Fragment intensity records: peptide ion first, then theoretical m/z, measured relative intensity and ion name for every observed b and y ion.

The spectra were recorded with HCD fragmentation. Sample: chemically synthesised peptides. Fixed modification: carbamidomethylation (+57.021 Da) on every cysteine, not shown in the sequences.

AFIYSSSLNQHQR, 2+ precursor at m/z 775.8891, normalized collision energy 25
> "1219.581","100" y10
> "1056.518","99" y9
> "610.294","80" y10^2
> "666.836","79" y11^2
> "219.113","71" b2
> "969.486","63" y8
> "332.197","62" b3
> "882.454","34" y7
> "682.338","30" y5
> "528.763","27" y9^2
> "303.178","21" y2
> "440.236","21" y3
> "795.422","20" y6
> "1332.666","19" y11
> "740.371","16" y12^2
> "568.295","13" y4
> "175.119","11" y1
> "495.260","11" b4
> "1248.601","9" b11
> "582.292","8" b5
> "1376.659","7" b12
> "1111.542","6" b10
> "485.247","5" y8^2
> "983.483","2" b9

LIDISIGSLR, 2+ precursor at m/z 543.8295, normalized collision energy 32
> "860.484","100" y8
> "632.373","44" y6
> "342.202","27" b3
> "745.457","22" y7
> "227.175","17" b2
> "432.257","14" y4
> "545.341","11" y5
> "973.568","7" y9
> "175.119","4" y1
> "375.235","2" y3
> "542.318","2" b5

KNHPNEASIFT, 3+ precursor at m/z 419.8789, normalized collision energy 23
> "120.066","100" y1
> "496.251","69" b9^2
> "569.786","27" b10^2
> "267.134","22" y2
> "878.411","22" b8
> "991.496","21" b9
> "380.204","19" b3
> "396.193","6" b7^2
> "791.379","4" b7
> "360.675","3" b6^2
> "720.342","3" b6
> "296.154","2" b5^2

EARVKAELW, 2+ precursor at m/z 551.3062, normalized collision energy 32
> "784.431","100" b7
> "205.097","92" y1
> "897.515","72" b8
> "449.261","52" b8^2
> "318.181","33" y2
> "584.352","26" b5
> "392.719","25" b7^2
> "655.389","23" b6
> "201.087","10" b2
> "357.188","9" b3
> "486.785","8" y8^2
> "456.257","7" b4

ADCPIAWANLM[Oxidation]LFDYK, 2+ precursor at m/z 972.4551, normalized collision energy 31
> "347.102","100" b3
> "1130.555","88" y9
> "1316.634","73" y10
> "1387.672","58" y11
> "310.176","49" y2
> "1059.518","46" y8
> "572.271","42" y4
> "557.239","39" b5
> "628.276","37" b6
> "685.356","35" y5
> "832.391","30" y6
> "425.203","29" y3
> "444.155","24" b4
> "799.408","24" y13^2
> "814.355","20" b7
> "945.475","19" y7
> "147.113","18" y1
> "1597.808","16" y13
> "187.071","7" b2
> "879.423","6" y14^2
> "999.435","5" b9

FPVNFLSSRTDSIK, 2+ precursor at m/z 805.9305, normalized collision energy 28
> "805.424","100" b7
> "732.396","8" y13^2
> "147.113","6" y1
> "732.878","6" b13^2
> "1267.664","5" y11
> "893.469","4" y8
> "1464.748","4" b13
> "245.128","3" b2
> "634.336","3" y11^2
> "1006.553","3" y9
> "1264.632","3" b11
> "1366.733","3" y12
> "347.229","2" y3
> "458.240","2" b4
> "605.308","2" b5
> "676.336","2" b12^2
> "683.870","2" y12^2
> "1153.621","2" y10
> "577.314","1" y10^2

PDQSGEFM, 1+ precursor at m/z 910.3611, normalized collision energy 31
> "341.146","100" b3
> "614.242","53" b6
> "213.087","43" b2
> "428.178","28" b4
> "761.310","25" b7
> "297.127","18" y2
> "485.199","15" b5
> "150.058","4" y1

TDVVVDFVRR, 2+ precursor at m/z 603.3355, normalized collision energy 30
> "495.298","100" y8^2
> "316.150","32" b3
> "577.357","21" y4
> "175.119","18" y1
> "217.082","17" b2
> "415.219","14" b4
> "445.764","8" y7^2
> "692.384","8" y5
> "791.452","8" y6
> "1031.552","8" b9
> "396.230","7" y6^2
> "514.287","4" b5
> "552.812","4" y9^2
> "629.314","4" b6
> "890.521","3" y7
> "346.696","2" y5^2

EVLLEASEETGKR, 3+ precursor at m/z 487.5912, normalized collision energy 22
> "503.744","100" y9^2
> "560.286","69" y10^2
> "616.828","58" y11^2
> "439.222","43" y8^2
> "229.118","9" b2
> "403.704","9" y7^2
> "342.202","2" b3
> "806.400","2" y7
> "877.437","2" y8
> "360.188","1" y6^2
> "590.326","1" y5
> "666.362","1" y12^2

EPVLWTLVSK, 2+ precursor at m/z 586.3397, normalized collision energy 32
> "733.424","100" y6
> "547.345","79" y5
> "846.508","47" y7
> "234.145","34" y2
> "333.213","23" y3
> "945.577","18" y8
> "446.297","16" y4
> "147.113","7" y1
> "521.818","5" y9^2
> "227.103","3" b2
> "423.758","3" y7^2
> "326.171","2" b3
> "367.216","2" y6^2
> "439.255","2" b4

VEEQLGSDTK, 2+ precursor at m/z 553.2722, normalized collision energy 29
> "877.426","100" y8
> "229.118","81" b2
> "507.241","76" y5
> "620.325","49" y6
> "1006.469","39" y9
> "248.160","31" y2
> "748.384","26" y7
> "486.219","12" b4
> "358.161","11" b3
> "450.219","9" y4
> "147.113","6" y1
> "363.187","6" y3
> "599.304","5" b5
> "858.384","2" b8
> "439.217","1" y8^2

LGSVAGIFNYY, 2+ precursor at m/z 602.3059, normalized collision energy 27
> "182.081","100" y1
> "345.145","77" y2
> "606.256","39" y4
> "859.467","34" b9
> "598.356","31" b7
> "1022.531","27" b10
> "485.272","20" b6
> "258.145","14" b3
> "428.250","11" b5
> "847.398","10" y7
> "745.424","9" b8
> "171.113","7" b2
> "357.213","7" b4
> "459.187","7" y3